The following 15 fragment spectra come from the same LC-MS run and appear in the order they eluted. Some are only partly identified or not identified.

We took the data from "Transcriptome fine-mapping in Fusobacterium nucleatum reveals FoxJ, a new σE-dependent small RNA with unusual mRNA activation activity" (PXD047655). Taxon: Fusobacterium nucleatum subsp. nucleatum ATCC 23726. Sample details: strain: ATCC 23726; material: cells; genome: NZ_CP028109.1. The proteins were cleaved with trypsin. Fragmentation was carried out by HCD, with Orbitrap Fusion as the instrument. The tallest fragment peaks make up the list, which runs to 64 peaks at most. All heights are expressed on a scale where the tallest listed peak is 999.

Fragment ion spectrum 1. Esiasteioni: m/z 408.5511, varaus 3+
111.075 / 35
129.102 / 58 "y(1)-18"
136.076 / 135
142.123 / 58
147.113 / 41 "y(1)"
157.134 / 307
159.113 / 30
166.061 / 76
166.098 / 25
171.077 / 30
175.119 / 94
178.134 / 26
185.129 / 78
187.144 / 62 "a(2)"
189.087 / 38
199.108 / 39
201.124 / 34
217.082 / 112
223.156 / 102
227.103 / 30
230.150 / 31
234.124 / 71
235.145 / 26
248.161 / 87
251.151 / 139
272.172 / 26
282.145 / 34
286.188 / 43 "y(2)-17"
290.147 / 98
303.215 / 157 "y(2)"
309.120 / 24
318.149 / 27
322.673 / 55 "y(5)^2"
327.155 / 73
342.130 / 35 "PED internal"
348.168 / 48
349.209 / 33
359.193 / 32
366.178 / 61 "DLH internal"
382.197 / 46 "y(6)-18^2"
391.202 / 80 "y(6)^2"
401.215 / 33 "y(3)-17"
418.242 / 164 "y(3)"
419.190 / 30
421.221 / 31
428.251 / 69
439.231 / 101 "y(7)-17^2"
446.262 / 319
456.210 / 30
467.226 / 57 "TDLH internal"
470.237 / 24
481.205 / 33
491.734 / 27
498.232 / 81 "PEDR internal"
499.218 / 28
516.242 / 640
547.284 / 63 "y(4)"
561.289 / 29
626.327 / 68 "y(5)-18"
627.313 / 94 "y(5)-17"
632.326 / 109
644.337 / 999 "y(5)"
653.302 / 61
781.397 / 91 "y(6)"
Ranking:
1) ITDLHPEDRK, confident
Share of listed intensity explained: 41%
Protein's organism: Fusobacterium nucleatum

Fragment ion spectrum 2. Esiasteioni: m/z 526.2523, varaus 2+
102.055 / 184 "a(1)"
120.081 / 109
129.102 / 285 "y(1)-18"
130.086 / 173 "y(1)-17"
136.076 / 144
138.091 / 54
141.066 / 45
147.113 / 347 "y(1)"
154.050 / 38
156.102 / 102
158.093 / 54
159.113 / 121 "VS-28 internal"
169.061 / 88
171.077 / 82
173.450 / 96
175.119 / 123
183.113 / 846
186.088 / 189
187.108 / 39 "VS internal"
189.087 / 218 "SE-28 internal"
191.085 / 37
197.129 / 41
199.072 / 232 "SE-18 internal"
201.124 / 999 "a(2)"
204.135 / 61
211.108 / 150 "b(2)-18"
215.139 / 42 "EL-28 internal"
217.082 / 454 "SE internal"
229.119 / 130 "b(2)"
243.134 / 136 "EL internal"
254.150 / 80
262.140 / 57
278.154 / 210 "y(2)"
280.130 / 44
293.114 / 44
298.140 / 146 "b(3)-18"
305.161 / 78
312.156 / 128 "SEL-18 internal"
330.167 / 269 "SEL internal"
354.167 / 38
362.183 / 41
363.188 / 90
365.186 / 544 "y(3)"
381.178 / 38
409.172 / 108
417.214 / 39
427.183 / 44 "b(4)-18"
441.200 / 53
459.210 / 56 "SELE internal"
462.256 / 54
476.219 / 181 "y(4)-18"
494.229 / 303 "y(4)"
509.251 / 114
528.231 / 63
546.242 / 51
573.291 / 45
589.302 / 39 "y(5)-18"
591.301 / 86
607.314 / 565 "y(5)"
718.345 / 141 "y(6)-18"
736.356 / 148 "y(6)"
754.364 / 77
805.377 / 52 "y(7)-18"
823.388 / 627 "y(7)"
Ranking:
1) EVSELESMK, confident
Share of listed intensity explained: 68%
Protein's organism: Fusobacterium nucleatum

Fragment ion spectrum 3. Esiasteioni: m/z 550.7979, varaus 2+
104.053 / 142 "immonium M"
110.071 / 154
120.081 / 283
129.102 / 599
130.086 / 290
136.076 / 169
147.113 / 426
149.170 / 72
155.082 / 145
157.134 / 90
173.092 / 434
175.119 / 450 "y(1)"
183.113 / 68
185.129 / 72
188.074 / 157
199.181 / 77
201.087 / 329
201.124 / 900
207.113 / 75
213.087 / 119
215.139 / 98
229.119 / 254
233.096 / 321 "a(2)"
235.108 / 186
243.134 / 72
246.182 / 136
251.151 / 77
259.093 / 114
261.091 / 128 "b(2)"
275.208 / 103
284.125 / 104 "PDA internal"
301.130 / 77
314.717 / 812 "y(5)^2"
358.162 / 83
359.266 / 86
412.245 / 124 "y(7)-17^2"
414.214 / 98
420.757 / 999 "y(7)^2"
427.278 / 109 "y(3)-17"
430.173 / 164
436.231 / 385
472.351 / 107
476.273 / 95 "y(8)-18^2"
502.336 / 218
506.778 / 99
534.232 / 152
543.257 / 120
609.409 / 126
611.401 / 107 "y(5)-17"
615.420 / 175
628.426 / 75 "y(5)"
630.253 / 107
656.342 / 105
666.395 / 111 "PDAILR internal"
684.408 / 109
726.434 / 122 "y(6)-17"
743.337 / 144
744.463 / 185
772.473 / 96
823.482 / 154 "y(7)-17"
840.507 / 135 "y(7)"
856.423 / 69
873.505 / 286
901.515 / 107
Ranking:
1) MEPDAILRR, fairly confident
Share of listed intensity explained: 32%
Protein's organism: Fusobacterium nucleatum
Likely co-fragmented peptide: AEEYHLLVK (2+, m/z 551.30): y(1) 147.113 | b(2) 201.087 | y(2) 246.182 | y(3) 359.266 | y(4) 472.351 | y(5) 609.409 | b(5) 630.253 | b(6) 743.337 | y(6) 772.473 | b(7) 856.423 | y(7) 901.515

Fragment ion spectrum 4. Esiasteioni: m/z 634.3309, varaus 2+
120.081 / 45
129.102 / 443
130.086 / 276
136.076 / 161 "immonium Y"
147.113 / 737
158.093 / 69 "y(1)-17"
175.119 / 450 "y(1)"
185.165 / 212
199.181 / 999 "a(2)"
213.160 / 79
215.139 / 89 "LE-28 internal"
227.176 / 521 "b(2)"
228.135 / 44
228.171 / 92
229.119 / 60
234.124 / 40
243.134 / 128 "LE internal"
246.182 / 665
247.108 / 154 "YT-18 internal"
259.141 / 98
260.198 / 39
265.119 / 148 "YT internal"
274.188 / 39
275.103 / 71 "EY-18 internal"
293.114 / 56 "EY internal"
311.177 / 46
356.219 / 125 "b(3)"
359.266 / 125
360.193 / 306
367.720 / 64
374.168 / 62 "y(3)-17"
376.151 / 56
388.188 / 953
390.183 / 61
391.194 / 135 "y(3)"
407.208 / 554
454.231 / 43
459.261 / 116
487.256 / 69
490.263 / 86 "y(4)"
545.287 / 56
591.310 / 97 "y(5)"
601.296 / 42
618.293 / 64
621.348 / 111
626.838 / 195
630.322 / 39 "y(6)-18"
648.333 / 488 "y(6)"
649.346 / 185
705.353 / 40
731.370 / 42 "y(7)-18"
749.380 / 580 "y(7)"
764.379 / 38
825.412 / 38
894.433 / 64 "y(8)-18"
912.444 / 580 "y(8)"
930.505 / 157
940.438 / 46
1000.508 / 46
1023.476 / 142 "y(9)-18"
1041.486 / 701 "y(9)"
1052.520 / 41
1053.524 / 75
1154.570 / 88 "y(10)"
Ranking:
1) LLEYTGTVSER, confident
Share of listed intensity explained: 49%
Protein's organism: Fusobacterium nucleatum

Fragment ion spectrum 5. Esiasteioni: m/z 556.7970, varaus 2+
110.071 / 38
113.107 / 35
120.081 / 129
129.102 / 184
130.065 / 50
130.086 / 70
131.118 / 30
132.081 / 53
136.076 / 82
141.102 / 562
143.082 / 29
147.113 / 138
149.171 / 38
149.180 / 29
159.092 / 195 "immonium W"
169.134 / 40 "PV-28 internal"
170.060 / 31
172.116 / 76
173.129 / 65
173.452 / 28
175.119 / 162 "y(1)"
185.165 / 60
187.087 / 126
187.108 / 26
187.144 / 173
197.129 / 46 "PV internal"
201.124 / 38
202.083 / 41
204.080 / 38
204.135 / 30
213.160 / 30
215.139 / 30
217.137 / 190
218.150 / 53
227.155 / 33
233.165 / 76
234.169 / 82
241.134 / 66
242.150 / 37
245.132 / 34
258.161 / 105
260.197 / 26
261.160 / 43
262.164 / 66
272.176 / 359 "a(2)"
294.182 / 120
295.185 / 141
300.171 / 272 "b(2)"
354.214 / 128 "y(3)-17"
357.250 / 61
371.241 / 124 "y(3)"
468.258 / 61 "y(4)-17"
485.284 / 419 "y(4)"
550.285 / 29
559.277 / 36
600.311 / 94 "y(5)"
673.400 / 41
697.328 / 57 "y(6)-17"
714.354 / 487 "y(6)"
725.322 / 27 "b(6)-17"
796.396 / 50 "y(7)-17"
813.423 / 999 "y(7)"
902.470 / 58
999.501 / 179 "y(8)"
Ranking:
1) IWVNDNPVR, confident
Share of listed intensity explained: 51%
Protein's organism: Fusobacterium nucleatum

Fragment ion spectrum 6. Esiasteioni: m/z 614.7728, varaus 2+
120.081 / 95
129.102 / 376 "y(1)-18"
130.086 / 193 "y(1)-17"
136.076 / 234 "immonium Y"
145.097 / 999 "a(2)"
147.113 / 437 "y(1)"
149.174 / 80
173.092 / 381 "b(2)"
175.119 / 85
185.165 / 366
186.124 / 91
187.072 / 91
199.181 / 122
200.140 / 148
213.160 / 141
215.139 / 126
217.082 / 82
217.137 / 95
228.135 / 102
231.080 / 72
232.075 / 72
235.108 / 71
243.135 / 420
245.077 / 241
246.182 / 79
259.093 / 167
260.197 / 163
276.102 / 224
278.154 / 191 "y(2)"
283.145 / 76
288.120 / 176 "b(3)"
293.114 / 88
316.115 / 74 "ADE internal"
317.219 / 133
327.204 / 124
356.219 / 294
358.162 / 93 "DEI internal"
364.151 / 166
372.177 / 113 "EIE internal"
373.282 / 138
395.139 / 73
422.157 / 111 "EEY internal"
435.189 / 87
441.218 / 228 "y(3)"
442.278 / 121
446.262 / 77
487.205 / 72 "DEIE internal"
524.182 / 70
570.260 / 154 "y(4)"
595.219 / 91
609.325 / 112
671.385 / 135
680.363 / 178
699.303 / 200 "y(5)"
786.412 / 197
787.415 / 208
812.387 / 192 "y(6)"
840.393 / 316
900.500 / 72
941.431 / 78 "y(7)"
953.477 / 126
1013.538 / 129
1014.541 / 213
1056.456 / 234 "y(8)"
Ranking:
1) TADEIEEYMK, confident
Share of listed intensity explained: 42%
Protein's organism: Fusobacterium nucleatum
Likely co-fragmented peptide: VINIDQTPIGR (2+, m/z 613.35): y(1) 175.119 | b(2) 213.160 | b(3) 327.204 | y(4) 442.278 | y(6) 671.385 | y(7) 786.412 | y(9) 1013.538

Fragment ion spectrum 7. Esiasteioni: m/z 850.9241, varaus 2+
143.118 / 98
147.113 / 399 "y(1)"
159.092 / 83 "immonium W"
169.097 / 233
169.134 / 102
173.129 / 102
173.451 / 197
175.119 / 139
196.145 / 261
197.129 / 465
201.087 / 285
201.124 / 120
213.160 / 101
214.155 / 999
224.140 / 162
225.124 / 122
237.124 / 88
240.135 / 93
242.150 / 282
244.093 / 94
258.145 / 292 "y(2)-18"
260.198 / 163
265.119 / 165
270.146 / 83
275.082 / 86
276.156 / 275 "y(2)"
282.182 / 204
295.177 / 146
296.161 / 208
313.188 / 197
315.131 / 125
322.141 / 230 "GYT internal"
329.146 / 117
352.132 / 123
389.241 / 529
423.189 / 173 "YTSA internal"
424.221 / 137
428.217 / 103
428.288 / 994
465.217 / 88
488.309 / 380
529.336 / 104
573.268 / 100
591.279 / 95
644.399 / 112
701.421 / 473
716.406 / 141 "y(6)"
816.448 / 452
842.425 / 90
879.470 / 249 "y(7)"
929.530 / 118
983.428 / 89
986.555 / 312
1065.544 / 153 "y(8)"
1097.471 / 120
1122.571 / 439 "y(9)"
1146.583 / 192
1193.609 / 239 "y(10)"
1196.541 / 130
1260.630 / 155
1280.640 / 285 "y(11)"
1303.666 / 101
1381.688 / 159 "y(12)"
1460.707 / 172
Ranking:
1) VGYTSAGWYNLRGEK, confident
Share of listed intensity explained: 23%
Protein's organism: Fusobacterium nucleatum

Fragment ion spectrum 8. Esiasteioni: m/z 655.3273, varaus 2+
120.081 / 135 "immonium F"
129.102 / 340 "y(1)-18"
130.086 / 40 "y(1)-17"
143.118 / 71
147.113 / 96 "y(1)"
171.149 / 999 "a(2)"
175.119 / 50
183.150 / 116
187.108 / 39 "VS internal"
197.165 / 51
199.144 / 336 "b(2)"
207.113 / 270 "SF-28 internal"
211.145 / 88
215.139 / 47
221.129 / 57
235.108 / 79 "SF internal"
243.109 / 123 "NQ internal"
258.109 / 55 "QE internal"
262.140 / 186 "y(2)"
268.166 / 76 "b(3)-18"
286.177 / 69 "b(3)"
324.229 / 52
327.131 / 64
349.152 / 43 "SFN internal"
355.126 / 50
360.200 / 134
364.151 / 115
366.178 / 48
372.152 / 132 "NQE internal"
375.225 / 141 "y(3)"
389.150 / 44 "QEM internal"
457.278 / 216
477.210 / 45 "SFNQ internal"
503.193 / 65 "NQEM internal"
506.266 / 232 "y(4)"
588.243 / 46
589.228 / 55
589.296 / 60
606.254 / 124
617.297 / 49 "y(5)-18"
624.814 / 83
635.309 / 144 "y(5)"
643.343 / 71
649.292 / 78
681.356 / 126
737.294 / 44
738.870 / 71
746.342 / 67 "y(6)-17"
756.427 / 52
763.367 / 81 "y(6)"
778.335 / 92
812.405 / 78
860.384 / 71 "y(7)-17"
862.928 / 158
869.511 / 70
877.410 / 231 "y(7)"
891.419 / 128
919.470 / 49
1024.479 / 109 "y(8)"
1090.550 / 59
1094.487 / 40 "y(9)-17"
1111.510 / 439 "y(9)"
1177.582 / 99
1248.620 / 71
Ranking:
1) VVSFNQEMLDK, leaning
2) VVSFNQEMIDK, doubtful
Likely co-fragmented peptide: NDPILIGEPGVGK (2+, m/z 654.86): b(3) 327.131 | y(5) 457.278 | y(7) 643.343 | y(8) 756.427 | y(9) 869.511

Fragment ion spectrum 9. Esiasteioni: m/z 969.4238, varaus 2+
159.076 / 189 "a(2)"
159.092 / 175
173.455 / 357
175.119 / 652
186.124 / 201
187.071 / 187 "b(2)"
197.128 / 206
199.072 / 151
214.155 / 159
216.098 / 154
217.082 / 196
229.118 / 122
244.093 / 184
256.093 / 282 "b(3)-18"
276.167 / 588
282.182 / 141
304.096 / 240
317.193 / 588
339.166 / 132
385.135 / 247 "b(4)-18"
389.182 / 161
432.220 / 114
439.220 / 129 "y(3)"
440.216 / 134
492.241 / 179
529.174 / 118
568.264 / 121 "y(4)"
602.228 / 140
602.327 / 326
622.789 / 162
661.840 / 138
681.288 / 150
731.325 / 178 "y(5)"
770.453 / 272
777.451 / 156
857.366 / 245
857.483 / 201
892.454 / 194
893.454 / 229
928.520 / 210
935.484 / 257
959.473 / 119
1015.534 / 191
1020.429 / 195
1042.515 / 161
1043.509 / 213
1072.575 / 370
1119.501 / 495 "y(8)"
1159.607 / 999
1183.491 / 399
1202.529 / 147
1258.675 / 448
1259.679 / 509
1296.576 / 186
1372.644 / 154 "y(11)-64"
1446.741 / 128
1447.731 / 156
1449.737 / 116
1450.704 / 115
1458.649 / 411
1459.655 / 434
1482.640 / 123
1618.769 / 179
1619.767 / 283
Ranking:
1) DASEVGLM(ox)PYQYEYEK, fairly confident
Share of listed intensity explained: 13%
Protein's organism: Fusobacterium nucleatum
Likely co-fragmented peptide: QLNTGEIYYSYDTDTR (2+, m/z 969.94): y(1) 175.119 | y(2) 276.167 | y(4) 492.241 | y(7) 857.366 | y(8) 1020.429 | y(9) 1183.491 | y(10) 1296.576 | y(12) 1482.640

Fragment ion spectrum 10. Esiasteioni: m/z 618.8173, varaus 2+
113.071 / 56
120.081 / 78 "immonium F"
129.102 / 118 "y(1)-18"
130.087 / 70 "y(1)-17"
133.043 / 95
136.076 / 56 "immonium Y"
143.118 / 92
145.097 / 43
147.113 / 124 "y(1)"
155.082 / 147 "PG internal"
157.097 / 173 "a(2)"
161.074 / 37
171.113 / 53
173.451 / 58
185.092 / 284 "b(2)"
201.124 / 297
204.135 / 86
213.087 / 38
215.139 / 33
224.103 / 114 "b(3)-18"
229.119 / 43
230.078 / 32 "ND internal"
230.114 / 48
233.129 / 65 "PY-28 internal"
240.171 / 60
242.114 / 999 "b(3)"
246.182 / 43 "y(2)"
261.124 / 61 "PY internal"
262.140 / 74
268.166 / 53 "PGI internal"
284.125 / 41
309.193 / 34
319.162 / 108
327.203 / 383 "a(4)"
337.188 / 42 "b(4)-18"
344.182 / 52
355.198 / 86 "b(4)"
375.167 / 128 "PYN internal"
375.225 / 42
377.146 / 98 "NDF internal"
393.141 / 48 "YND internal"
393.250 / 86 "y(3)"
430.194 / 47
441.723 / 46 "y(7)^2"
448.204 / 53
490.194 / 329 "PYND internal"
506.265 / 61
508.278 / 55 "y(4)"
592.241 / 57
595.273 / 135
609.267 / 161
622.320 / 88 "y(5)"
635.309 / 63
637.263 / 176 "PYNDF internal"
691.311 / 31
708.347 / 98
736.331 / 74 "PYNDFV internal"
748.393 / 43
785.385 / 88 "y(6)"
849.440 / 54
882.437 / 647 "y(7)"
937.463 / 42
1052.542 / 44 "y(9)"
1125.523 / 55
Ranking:
1) SPGIPYNDFVK, confident
Share of listed intensity explained: 68%
Protein's organism: Fusobacterium nucleatum
Likely co-fragmented peptide: IGMTQIFEDGK (2+, m/z 619.81): b(2) 171.113 | y(2) 204.135 | y(3) 319.162 | y(4) 448.204 | y(5) 595.273 | y(8) 937.463 | y(10) 1125.523

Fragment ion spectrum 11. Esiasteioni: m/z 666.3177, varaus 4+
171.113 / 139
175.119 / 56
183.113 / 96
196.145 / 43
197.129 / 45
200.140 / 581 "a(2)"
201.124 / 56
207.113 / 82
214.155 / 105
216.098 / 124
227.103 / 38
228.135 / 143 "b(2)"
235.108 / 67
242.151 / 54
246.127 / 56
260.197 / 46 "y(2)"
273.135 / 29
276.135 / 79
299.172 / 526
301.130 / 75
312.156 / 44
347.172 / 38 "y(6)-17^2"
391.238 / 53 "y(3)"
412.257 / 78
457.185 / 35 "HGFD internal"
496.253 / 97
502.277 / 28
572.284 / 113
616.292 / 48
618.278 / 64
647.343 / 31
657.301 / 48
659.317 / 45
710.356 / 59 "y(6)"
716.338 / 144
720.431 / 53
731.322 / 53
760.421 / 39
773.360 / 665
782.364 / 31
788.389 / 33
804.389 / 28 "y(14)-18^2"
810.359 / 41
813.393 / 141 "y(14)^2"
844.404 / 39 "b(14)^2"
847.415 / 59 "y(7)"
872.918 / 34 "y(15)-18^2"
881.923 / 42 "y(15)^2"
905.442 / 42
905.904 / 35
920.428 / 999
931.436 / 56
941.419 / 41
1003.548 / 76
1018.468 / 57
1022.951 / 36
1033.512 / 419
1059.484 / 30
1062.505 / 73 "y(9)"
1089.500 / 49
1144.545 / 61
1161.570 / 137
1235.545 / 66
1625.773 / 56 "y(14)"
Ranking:
1) NIYAFQYHPEVTHSQHGFDMLK, fairly confident
Share of listed intensity explained: 21%
Protein's organism: Fusobacterium nucleatum

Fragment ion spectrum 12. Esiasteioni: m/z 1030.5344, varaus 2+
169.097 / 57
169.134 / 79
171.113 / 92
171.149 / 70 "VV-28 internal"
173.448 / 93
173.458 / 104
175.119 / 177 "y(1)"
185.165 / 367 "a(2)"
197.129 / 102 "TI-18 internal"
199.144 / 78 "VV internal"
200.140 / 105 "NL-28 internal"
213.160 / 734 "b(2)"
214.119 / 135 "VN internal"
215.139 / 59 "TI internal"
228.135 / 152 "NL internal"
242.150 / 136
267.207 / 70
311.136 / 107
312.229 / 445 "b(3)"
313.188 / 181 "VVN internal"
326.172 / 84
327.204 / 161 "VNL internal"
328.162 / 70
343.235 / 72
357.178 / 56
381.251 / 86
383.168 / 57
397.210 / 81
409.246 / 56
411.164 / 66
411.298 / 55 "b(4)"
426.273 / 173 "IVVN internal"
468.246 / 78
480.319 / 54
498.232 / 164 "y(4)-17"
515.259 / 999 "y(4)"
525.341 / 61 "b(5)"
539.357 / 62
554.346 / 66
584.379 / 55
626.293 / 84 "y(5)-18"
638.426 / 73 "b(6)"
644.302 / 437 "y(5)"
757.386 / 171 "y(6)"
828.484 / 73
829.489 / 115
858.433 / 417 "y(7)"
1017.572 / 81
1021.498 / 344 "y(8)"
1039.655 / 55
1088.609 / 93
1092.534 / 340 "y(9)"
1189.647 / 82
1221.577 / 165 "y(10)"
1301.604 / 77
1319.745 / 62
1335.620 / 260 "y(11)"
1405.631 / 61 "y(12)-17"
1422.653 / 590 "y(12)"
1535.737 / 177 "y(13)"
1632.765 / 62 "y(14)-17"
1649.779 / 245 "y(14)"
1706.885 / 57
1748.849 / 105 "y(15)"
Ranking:
1) VIVVNLSNEAYTIEPNER, confident
Share of listed intensity explained: 77%
Protein's organism: Fusobacterium nucleatum

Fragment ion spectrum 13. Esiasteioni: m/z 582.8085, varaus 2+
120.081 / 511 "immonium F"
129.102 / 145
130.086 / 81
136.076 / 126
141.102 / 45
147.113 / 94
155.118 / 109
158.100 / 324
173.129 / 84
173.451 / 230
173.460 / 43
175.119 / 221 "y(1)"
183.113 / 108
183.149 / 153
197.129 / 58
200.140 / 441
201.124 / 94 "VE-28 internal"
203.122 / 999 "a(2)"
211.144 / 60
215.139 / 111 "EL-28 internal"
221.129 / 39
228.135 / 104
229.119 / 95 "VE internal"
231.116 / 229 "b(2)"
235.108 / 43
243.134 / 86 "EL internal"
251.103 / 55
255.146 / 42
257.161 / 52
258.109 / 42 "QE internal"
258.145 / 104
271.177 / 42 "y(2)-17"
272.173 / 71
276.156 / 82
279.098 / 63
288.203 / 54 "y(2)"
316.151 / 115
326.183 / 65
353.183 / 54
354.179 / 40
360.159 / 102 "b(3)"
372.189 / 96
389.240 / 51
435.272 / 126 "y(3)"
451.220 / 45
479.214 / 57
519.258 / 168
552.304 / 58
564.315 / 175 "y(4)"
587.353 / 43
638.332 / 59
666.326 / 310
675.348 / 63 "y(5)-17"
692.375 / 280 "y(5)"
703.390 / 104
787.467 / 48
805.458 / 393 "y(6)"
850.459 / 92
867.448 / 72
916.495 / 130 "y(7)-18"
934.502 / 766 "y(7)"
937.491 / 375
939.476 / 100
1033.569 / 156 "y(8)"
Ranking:
1) MVELQEFLR, confident
Share of listed intensity explained: 50%
Protein's organism: Fusobacterium nucleatum
Likely co-fragmented peptide: KGADFFPLTVDYIEK (3+, m/z 581.64): y(1) 147.113 | b(3) 257.161 | y(2) 276.156 | b(4) 372.189 | y(3) 389.240 | b(5) 519.258 | y(4) 552.304 | b(6) 666.326 | y(7) 867.448

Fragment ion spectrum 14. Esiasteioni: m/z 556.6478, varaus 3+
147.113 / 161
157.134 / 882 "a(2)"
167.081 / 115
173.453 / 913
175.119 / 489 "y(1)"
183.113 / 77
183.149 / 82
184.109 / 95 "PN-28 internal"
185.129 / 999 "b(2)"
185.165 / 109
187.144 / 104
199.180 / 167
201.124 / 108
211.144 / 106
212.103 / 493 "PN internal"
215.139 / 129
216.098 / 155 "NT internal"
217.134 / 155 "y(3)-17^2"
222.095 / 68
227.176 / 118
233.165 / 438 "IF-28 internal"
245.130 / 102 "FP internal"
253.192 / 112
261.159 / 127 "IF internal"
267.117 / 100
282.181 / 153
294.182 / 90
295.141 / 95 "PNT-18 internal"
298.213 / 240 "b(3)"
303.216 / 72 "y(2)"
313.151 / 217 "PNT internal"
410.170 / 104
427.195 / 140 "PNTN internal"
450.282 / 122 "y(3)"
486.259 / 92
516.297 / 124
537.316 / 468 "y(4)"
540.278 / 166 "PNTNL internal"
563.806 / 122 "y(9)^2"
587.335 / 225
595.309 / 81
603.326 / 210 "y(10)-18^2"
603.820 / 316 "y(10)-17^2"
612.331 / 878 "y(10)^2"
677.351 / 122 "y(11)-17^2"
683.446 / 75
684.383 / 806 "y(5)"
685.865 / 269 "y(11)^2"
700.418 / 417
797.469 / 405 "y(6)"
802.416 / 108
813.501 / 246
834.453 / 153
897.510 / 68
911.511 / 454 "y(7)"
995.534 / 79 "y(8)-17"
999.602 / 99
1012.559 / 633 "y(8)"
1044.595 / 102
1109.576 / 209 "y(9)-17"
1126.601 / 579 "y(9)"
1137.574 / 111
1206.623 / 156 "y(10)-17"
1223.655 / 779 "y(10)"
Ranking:
1) IAIFPNTNLFSFKR, confident
Share of listed intensity explained: 71%
Protein's organism: Fusobacterium nucleatum

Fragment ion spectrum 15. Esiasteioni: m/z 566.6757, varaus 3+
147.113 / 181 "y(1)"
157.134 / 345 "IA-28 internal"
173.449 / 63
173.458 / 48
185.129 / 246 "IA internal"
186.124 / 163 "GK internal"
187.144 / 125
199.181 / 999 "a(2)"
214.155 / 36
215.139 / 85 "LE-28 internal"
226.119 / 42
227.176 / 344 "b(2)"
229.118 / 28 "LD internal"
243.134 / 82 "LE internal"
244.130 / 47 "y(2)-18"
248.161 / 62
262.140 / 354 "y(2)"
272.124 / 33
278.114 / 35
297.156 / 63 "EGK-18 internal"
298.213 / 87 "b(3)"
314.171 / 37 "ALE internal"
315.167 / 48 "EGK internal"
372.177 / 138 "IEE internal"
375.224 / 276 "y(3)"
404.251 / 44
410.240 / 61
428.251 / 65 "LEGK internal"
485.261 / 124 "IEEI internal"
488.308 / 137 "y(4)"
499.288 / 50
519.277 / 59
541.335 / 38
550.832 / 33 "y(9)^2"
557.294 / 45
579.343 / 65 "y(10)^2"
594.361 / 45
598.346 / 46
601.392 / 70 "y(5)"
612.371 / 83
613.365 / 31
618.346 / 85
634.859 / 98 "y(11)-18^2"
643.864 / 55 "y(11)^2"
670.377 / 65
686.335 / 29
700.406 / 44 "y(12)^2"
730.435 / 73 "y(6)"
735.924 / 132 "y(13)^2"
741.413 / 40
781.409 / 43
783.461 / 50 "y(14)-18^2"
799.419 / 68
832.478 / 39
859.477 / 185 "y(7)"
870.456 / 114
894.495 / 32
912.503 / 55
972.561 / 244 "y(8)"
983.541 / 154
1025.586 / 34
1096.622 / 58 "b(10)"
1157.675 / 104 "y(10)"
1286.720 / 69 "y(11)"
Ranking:
1) LIALEGKIEEIILDK picked at isotope +1, fairly confident
Share of listed intensity explained: 75%